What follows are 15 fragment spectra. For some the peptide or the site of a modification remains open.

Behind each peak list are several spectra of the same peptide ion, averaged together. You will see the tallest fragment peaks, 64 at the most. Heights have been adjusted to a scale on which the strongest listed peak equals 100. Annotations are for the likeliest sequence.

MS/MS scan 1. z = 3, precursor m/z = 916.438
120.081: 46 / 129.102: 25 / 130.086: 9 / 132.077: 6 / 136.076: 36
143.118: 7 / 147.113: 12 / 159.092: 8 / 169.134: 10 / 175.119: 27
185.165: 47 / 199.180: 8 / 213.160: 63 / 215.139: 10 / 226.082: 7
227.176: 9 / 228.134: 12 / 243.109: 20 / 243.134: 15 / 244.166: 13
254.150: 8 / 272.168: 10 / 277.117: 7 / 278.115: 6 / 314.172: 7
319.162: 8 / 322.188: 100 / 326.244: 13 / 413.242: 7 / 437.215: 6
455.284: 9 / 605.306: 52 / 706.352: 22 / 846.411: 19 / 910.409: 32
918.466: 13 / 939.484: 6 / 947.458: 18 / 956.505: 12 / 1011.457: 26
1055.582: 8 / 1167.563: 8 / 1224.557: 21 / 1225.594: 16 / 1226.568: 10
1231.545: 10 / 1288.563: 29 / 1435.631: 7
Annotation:
322.188,y2
605.306,y5
120.081,imm(F)
136.076,imm(Y)
910.409,y8
1288.563,y12
175.119,y1
1011.457,y9
706.352,y6
1224.557,y12-CH4SO
243.109,int. NQ
846.411,y8-CH4SO
947.458,y9-CH4SO
243.134,int. IE
228.134,int. QV
1231.545,y11
215.139,int. IE-CO
227.176,b2
199.180,a2
1435.631,y13
314.172,int. IEA
437.215,y3
278.115,int. GGY
Potential peptides: {"LLIEATSNQVDQFGGYTGM[+15.9949]TPADFR": 0.90}
Cleavages seen: 11 of 24
From protein: D-tagatose-1,6-bisphosphate aldolase subunit KbaZ (kbaZ, P0C8K0)
Stretches of unproven order: I3-Q12, G15-Y16, G18-M19, P21-A22

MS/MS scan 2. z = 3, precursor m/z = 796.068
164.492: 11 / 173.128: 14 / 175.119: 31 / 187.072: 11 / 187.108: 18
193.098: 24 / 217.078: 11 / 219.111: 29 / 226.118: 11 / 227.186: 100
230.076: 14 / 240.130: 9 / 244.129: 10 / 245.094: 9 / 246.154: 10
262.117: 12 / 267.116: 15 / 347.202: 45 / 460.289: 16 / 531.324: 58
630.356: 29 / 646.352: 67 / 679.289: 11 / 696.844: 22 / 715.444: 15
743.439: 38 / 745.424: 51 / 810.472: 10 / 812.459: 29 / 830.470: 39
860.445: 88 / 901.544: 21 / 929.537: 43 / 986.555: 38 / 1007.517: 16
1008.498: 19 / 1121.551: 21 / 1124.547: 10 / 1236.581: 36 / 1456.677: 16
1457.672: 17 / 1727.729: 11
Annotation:
860.445,y8
646.352,y6
531.324,y5
745.424,y7
347.202,y3
929.537,b9
830.470,b8
743.439,b7
986.555,b10
175.119,y1
812.459,b8-H2O
630.356,b6
901.544,a9
187.108,int. SV
1457.672,y13
460.289,y4
1007.517,y9
715.444,a7
226.118,int. SVG-H2O
187.072,int. DA
244.129,int. SVG
246.154,y2
Potential peptides: {"LRATSTISVGYDN[+0.9840]FDVDALTAR": 0.99}
Cleavages seen: 14 of 21
From protein: Glyoxylate/hydroxypyruvate reductase B (ghrB, P37666)
Stretches of unproven order: L1-T6, Y11-N13

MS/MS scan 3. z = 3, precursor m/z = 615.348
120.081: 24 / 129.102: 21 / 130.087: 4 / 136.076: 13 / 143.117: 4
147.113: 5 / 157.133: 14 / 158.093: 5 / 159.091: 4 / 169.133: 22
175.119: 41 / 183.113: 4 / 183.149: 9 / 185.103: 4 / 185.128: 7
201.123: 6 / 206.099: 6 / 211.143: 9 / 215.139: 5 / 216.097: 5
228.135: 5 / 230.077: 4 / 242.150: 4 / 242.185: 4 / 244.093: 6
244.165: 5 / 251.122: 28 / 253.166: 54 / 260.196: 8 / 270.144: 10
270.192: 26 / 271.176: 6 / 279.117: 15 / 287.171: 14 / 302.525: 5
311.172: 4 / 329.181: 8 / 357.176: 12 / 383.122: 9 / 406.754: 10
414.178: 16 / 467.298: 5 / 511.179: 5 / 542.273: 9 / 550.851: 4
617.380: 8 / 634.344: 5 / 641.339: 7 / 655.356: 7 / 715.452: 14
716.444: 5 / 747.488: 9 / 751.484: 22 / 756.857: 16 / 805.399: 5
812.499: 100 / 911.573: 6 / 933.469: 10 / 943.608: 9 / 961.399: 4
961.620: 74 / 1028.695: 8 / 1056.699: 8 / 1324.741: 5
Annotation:
812.499,y7
175.119,y1
251.122,a2
270.192,y2-H2O
120.081,imm(F)
414.178,int. PGMQ
279.117,b2
715.452,y6
406.754,y7^2
933.469,b8
329.181,int. SQL
271.176,y2-NH3
911.573,y8
716.444,y6 isotope
158.093,y1-NH3
1324.741,y12
311.172,int. SQL-H2O
Potential peptides: {"MFLKPGMQVPVSQLIR": 0.90}
Cleavages seen: 6 of 15
From protein: D-alanyl-D-alanine carboxypeptidase DacA (dacA, P0AEB2)
Stretches of unproven order: M1-F2, L3-K4, P5-Q8, V11-I15

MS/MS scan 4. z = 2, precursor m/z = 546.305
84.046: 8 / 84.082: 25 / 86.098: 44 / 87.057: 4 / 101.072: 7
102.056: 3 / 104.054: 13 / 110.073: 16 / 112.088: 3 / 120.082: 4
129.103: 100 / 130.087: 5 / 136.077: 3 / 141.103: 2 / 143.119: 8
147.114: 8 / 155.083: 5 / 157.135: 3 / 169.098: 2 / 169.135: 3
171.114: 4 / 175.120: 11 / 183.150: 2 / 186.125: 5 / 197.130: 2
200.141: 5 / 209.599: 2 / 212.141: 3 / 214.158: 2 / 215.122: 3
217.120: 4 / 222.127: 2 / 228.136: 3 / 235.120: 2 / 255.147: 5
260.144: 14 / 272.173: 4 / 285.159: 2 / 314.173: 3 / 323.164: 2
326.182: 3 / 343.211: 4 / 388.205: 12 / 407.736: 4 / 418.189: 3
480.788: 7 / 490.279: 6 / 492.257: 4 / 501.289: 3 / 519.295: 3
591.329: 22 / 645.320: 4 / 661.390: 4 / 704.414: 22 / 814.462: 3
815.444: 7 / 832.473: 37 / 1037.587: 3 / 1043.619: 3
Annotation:
86.098,imm(L/I)
832.473,y7
84.082,imm(K-NH3)
591.329,y5
704.414,y6
260.144,b2
104.054,imm(M)
388.205,b3
175.120,y1
84.046,imm(Q-NH3)
815.444,y7-NH3
101.072,imm(Q)
480.788,y8^2
490.279,y4
255.147,y2-NH3
120.082,imm(F)
343.211,y3
272.173,y2
407.736,y7-H2O^2
326.182,y3-NH3
112.088,imm(R-NH3)
814.462,y7-H2O
501.289,b4
169.098,int. AP
141.103,int. AP-CO
Potential peptides: {"MKQITFAPR": 0.99}
Cleavages seen: 8 of 8
From protein: Uncharacterized protein YidR (yidR, P31455)
Stretches of unproven order: none

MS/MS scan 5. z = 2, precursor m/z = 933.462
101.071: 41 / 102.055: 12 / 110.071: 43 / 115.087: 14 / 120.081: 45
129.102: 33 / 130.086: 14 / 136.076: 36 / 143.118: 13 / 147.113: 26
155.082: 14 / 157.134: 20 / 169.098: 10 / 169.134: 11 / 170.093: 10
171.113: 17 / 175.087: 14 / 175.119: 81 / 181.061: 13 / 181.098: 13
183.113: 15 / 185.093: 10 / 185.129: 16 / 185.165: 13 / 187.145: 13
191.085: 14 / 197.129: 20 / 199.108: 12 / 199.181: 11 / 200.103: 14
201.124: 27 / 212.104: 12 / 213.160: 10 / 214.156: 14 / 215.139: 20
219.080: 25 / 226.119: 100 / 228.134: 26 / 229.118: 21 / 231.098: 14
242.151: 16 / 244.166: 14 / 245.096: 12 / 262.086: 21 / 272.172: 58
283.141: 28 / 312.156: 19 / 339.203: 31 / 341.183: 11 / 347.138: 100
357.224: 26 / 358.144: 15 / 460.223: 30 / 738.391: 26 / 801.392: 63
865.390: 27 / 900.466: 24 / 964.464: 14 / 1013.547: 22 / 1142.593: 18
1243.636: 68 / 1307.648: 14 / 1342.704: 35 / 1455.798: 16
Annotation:
347.138,b3
175.119,y1
1243.636,y11-CH4SO
801.392,y7-CH4SO
101.071,imm(Q)
1342.704,y12-CH4SO
460.223,b4
283.141,b3-CH4SO
865.390,y7
219.080,b2
900.466,y8-CH4SO
1013.547,y9-CH4SO
1142.593,y10-CH4SO
1455.798,y13-CH4SO
964.464,y8
1307.648,y11
191.085,a2
155.082,b2-CH4SO
102.055,imm(E)
Potential peptides: {"M[+15.9949]AQLVTELVPTM[+15.9949]DMVR": 0.50, "M[+15.9949]AQLVTELVPTMDM[+15.9949]VR": 0.40}
The doubt is over which residue is modified.
From protein: Glutamate-1-semialdehyde 2,1-aminomutase (hemL, P23893)

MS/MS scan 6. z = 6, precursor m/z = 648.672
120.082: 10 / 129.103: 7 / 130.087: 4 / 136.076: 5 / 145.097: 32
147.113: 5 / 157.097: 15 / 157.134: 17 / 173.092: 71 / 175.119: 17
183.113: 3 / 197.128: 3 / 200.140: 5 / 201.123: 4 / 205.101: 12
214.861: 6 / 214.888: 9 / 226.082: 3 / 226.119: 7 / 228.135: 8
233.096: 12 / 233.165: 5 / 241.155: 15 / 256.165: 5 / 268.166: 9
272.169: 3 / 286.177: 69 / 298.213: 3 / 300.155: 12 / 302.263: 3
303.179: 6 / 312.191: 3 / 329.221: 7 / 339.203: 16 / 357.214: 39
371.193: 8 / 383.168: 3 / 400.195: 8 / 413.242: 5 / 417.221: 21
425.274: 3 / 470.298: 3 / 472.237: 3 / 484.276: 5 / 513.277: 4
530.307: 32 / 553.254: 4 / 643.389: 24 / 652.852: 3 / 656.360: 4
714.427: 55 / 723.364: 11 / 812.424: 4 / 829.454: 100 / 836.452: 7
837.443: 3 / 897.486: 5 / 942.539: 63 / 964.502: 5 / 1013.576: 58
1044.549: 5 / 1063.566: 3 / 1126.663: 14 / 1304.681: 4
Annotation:
357.214,y3-NH3
120.082,imm(F)
129.103,y1-H2O
1044.549,y9
147.113,y1
897.486,y8
201.123,b2
1304.681,y11
130.087,y1-NH3
652.852,y11^2
183.113,b2-H2O
Potential peptides: {"LSGALTVGTLDGAN[+0.9840]VEIAEKVGEEN[+0.9840]IFIFGHTVEQVK": 0.60}

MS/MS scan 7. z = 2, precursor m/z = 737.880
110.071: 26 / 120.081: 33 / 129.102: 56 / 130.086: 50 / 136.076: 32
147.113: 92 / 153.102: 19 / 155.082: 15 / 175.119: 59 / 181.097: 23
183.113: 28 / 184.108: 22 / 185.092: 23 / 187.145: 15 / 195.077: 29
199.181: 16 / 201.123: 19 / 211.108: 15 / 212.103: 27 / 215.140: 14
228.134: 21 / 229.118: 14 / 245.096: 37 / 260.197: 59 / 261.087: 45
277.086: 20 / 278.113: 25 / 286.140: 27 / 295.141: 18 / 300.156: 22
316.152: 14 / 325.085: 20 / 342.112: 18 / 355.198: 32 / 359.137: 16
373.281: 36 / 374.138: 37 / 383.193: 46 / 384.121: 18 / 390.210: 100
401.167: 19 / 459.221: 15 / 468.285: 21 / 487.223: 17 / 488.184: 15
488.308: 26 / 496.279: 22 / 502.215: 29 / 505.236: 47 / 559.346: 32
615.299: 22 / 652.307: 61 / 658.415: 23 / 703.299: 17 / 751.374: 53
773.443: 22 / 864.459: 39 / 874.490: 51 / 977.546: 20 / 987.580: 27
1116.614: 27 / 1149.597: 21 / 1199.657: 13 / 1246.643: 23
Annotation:
390.210,y3
652.307,y5
175.119,y1
751.374,y6
505.236,y4
383.193,b4
864.459,y7
120.081,imm(F)
355.198,a4
286.140,int. GDL
1246.643,y11
496.279,int. PGDLL
1149.597,y10
977.546,y8
201.123,a2
487.223,y4-H2O
211.108,b2-H2O
229.118,b2
Potential peptides: {"LN[+0.9840]PGDLLVFN[+0.9840]NTR": 0.98}
Cleavages seen: 10 of 12
From protein: S-adenosylmethionine:tRNA ribosyltransferase-isomerase (queA, P0A7F9)
Stretches of unproven order: L1-N2, N11-T12
Apparently also in the isolation window: NPM[+15.9949]ELTDVADLLK/2 at m/z 737.88, with y1 147.113, b2 212.103, y2 260.197, b3 359.137, y3 373.281, b4 488.184, y4 488.308, y5 559.346, y6 658.415, y7 773.443, y8 874.490, y9 987.580, y10 1116.614

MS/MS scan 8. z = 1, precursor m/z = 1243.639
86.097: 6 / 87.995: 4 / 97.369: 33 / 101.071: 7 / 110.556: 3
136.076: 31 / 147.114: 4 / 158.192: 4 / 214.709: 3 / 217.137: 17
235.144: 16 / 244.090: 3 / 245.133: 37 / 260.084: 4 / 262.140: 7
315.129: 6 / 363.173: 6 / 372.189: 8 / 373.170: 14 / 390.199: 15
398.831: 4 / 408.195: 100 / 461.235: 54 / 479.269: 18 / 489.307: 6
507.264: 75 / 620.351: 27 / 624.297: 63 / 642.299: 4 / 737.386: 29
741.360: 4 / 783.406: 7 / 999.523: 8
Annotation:
408.195,b3
507.264,b4
624.297,y5
461.235,y4
245.133,b2
136.076,imm(Y)
737.386,y6
620.351,b5
479.269,a4
217.137,a2
390.199,y3
999.523,y8
372.189,y3-H2O
262.140,y2
101.071,imm(Q)
783.406,b6
86.097,imm(L/I)
315.129,int. AQD
489.307,int. LYVI
147.114,y1
244.090,int. QD
Potential peptides: {"MLYVIYAQDK": 0.99}
Cleavages seen: 8 of 9
From protein: Protein YciI (yciI, P0AB55)
Stretches of unproven order: M1-L2

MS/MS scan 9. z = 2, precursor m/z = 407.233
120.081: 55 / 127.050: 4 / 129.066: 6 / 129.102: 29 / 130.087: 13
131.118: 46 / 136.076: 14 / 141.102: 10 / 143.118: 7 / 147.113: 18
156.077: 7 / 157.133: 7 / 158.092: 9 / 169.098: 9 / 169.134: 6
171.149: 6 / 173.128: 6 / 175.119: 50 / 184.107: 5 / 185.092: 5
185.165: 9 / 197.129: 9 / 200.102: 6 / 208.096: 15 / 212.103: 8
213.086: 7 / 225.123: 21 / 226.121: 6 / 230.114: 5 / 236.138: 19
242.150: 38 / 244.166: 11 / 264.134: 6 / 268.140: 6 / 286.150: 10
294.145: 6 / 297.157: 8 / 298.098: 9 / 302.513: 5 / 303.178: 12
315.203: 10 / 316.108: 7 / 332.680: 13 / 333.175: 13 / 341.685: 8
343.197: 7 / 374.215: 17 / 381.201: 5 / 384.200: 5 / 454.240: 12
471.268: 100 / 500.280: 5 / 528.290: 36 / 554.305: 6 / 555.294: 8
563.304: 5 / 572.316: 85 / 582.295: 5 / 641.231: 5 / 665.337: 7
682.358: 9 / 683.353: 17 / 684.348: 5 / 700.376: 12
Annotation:
471.268,y4
572.316,y5
175.119,y1
242.150,b2
225.123,b2-NH3
236.138,y4^2
683.353,y6-NH3
374.215,y3
303.178,y2
700.376,y6
454.240,y4-NH3
315.203,a3
286.150,y2-NH3
141.102,int. PA-CO
158.092,y1-NH3
682.358,y6-H2O
169.098,int. PA
555.294,y5-NH3
341.685,y6-H2O^2
297.157,int. PAQ
212.103,int. QT-H2O
343.197,b3
554.305,y5-H2O
200.102,int. AQ
684.348,y6-NH3 isotope
230.114,int. QT
Potential peptides: {"LQTPAQR": 0.99}
Cleavages seen: 6 of 6
From protein: Putative DNA repair helicase RadD (radD, P33919)
Stretches of unproven order: none

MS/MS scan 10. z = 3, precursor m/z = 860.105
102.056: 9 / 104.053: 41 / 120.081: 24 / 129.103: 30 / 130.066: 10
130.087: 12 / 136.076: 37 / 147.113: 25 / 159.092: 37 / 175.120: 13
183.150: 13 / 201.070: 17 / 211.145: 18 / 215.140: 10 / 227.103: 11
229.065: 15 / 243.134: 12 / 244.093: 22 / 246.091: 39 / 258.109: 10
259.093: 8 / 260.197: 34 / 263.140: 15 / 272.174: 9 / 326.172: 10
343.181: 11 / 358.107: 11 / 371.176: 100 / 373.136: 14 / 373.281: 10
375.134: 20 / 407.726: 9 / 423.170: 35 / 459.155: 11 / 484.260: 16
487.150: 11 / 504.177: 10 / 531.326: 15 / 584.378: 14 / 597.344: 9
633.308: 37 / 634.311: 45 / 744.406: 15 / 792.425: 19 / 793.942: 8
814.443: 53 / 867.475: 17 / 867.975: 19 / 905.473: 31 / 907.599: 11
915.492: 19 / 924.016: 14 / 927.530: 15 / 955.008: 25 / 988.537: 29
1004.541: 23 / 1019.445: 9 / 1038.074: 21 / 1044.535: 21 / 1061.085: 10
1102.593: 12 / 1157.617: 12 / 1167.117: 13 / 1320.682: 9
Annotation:
104.053,imm(M)
246.091,b2
159.092,imm(W)
136.076,imm(Y)
260.197,y2
129.103,y1-H2O
988.537,y16^2
147.113,y1
120.081,imm(F)
1038.074,y17^2
375.134,b3
867.975,y14^2 isotope
867.475,y14^2
229.065,b2-NH3
744.406,y12^2
924.016,y15^2
373.136,int. NEE
1167.117,y19^2
1102.593,y18^2
130.087,y1-NH3
358.107,b3-NH3
487.150,b4-NH3
373.281,y3
504.177,b4
102.056,imm(E)
793.942,y13^2
Potential peptides: {"MNEEVEIFVGPRPEQYTWILK": 0.99}
Cleavages seen: 11 of 20
From protein: Lipid A biosynthesis myristoyltransferase (lpxM, P24205)
Stretches of unproven order: M1-N2, G10-W18

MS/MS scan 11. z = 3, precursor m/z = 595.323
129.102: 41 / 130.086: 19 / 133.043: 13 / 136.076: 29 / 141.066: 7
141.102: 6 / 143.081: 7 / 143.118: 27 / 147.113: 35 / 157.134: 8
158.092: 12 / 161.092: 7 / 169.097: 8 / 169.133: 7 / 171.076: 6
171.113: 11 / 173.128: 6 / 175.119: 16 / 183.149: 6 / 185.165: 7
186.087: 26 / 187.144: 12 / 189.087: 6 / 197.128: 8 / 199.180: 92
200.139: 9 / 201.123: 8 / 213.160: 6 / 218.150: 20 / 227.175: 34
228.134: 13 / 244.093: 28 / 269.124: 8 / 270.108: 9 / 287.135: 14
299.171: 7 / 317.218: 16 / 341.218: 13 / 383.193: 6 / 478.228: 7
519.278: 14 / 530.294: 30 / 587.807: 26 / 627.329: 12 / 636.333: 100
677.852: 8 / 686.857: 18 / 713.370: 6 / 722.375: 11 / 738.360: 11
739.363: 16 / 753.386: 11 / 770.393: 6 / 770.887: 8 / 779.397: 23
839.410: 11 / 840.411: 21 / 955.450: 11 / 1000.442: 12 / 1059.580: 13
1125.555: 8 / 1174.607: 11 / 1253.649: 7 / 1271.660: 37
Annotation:
636.333,y12^2
199.180,a2
129.102,y1-H2O
1271.660,y12
147.113,y1
227.175,b2
530.294,y10^2
143.118,int. VA-CO
186.087,int. NA
587.807,y11^2
779.397,y15^2
218.150,y2
130.086,y1-NH3
686.857,y13^2
317.218,y3
519.278,y5
287.135,int. NAT
1059.580,y10
341.218,b3
228.134,int. LN
158.092,int. NA-CO
627.329,y12-H2O^2
722.375,y14^2
171.113,int. VA
1174.607,y11
270.108,int. PN[+0.9840]G
200.139,y2-H2O
770.887,y15-NH3^2
201.123,y2-NH3
269.124,int. NAT-H2O
677.852,y13-H2O^2
185.165,int. VI-CO
1253.649,y12-H2O
299.171,int. LNA
713.370,y14-H2O^2
770.393,y15-H2O^2
213.160,int. VI
Potential peptides: {"LLNATPN[+0.9840]GVIRN[+0.9840]SDVAK": 0.99}
Cleavages seen: 10 of 16
From protein: Cytosol non-specific dipeptidase (pepD, P15288)
Stretches of unproven order: G8-N12, S13-D14

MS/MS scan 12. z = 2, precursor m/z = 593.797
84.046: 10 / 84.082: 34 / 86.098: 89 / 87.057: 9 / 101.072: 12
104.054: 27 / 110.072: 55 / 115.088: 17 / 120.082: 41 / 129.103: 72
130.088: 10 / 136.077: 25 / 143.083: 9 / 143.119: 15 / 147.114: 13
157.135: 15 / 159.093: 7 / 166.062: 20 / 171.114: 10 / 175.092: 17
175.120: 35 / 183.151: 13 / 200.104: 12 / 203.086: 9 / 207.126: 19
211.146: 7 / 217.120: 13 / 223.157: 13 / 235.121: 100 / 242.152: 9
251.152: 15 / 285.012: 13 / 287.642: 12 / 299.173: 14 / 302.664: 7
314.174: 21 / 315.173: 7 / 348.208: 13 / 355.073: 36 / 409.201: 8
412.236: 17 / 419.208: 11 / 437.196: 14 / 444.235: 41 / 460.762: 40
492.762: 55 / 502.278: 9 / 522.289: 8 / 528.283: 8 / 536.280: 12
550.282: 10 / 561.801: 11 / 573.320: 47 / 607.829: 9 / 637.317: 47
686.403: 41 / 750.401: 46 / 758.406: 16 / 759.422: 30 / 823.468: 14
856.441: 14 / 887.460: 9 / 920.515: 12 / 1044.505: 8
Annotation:
86.098,imm(L/I)
110.072,imm(H)
492.762,y8^2
637.317,y5
573.320,y5-CH4SO
750.401,y6
444.235,y7^2
686.403,y6-CH4SO
120.082,imm(F)
460.762,y8-CH4SO^2
175.120,y1
104.054,imm(M)
412.236,y7-CH4SO^2
175.092,a2
437.196,b4
823.468,y7-CH4SO
348.208,int. PHI
920.515,y8-CH4SO
561.801,prec-CH4SO^2
419.208,y3
550.282,b5
887.460,y7
502.278,y4-CH4SO
203.086,b2
528.283,y9^2
522.289,a5
409.201,a4
Potential peptides: {"MAPHIAFPM[+15.9949]R": 0.99}
Cleavages seen: 7 of 9
From protein: Aerobic glycerol-3-phosphate dehydrogenase (glpD, P13035)
Stretches of unproven order: A6-F7, P8-M9

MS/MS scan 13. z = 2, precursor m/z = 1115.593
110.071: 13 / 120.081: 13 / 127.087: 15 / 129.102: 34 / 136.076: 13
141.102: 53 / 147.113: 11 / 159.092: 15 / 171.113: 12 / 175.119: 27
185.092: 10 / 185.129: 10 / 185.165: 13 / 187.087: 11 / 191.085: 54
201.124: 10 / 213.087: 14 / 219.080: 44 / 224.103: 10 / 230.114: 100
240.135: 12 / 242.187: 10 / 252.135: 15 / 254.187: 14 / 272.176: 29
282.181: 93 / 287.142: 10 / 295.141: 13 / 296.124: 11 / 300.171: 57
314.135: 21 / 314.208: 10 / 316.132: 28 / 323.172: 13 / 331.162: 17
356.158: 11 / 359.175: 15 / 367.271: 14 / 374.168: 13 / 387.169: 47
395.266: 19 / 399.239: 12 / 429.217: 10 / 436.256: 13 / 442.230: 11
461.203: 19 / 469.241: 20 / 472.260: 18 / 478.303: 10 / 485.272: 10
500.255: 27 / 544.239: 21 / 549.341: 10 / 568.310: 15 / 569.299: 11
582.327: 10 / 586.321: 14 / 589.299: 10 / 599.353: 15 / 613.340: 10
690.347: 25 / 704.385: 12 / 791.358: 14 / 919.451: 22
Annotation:
230.114,y2
282.181,int. PAL
191.085,a2
387.169,b4
219.080,b2
316.132,b3
500.255,b5
919.451,y8
314.135,y3-NH3
461.203,y4-NH3
395.266,int. PALL
472.260,a5
331.162,y3
359.175,a4
252.135,b3-CH4SO
791.358,y7
213.087,y2-NH3
374.168,int. TGNT
323.172,b4-CH4SO
120.081,imm(F)
436.256,b5-CH4SO
240.135,int. APA
442.230,int. KPSE
613.340,b6
549.341,b6-CH4SO
314.208,int. TIV
Potential peptides: {"M[+15.9949]APALLTGNTIVIKPSEFTPN": 0.90}
Cleavages seen: 9 of 20
From protein: Lactaldehyde dehydrogenase (aldA, P25553)
Stretches of unproven order: M1-A2, T7-I13, P15-F18, P20-N21

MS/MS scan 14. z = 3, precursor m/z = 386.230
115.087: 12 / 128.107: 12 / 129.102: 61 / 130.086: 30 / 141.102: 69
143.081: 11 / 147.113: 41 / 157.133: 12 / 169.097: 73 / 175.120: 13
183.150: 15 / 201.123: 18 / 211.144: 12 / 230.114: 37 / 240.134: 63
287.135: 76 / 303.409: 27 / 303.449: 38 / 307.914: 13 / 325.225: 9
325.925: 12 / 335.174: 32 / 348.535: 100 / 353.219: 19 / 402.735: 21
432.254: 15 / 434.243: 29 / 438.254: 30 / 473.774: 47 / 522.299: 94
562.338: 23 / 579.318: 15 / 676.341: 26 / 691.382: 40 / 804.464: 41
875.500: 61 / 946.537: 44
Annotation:
348.535,y10^3
522.299,y10^2
169.097,int. PA
141.102,int. PA-CO
240.134,int. PAA
875.500,y8
129.102,y1-H2O
473.774,y9^2
946.537,y9
804.464,y7
147.113,y1
691.382,y6
335.174,y3
130.086,y1-NH3
438.254,y8^2
434.243,y4
562.338,y5
402.735,y7^2
353.219,b4
183.150,a2
211.144,b2
115.087,int. AA-CO
143.081,int. AA
325.225,a4
Potential peptides: {"LPAALEKVGMK": 0.99}
Cleavages seen: 9 of 10
From protein: Outer membrane protein assembly factor BamC (bamC, P0A903)
Stretches of unproven order: G9-M10

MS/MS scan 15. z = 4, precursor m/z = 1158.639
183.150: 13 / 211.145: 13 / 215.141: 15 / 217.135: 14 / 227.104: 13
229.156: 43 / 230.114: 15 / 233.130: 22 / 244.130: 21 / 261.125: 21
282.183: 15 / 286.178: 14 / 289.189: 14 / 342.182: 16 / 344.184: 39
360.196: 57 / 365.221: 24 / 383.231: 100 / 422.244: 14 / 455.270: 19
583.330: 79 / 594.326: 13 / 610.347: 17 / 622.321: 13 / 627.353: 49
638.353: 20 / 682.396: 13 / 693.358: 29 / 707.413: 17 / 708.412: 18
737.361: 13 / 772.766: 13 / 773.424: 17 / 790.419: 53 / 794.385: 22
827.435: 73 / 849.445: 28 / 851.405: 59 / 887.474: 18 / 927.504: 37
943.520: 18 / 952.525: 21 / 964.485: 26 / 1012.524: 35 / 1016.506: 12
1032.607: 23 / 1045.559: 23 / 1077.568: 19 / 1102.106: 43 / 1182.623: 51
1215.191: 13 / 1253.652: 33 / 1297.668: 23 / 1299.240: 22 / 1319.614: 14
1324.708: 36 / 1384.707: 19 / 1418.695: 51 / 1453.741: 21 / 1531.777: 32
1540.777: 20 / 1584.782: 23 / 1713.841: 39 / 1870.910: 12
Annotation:
851.405,b7
693.358,b19^3
964.485,y10
1297.668,y13
794.385,y8
1077.568,y11
289.189,y3
737.361,y7
Potential peptides: {"M[+15.9949]MDSLRTAANSLVLKIIFGIIIVSFILTGVTGYLIGGGNNYAAK": 0.45, "MM[+15.9949]DSLRTAANSLVLKIIFGIIIVSFILTGVTGYLIGGGNNYAAK": 0.15}
The doubt is over which residue is modified.

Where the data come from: Origin (species): Escherichia coli. The experiment used HCD for fragmentation.